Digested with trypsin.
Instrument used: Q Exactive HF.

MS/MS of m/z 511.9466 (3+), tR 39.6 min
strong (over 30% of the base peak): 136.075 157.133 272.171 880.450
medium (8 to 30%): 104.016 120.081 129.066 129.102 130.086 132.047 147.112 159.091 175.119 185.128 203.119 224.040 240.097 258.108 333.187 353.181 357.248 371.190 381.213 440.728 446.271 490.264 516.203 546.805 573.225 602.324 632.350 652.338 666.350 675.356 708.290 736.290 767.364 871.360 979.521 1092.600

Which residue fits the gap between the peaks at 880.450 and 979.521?
With a residue mass of 99.068, valine (V) matches the gap of 99.071.

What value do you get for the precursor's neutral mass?
Taking the proton mass 1.00728 off the m/z and then multiplying by 3 gives 1532.818 Da.

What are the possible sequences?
{"AIEQLVLDRDSFK": 0.99}

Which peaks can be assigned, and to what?
120.081,immonium F
129.102,y1-H2O
130.086,y1-NH3
147.112,y1
157.133,a2
185.128,b2
240.097,EQ-H2O internal
258.108,EQ internal
353.181,IEQ-H2O internal
371.190,IEQ internal
381.213,y3
440.728,y7^2+
490.264,y8^2+
546.805,y9^2+
602.324,y10-NH3^2+
652.338,y5
666.350,y11-H2O^2+
675.356,y11^2+
767.364,y6
880.450,y7
979.521,y8
1092.600,y9
Likely also present: RDEDGYYWITGR, charge 3, m/z 510.90; its peaks: y1 175.119, y3 333.187, y4 446.271, b4 516.203, b5 573.225, y5 632.350, b6 736.290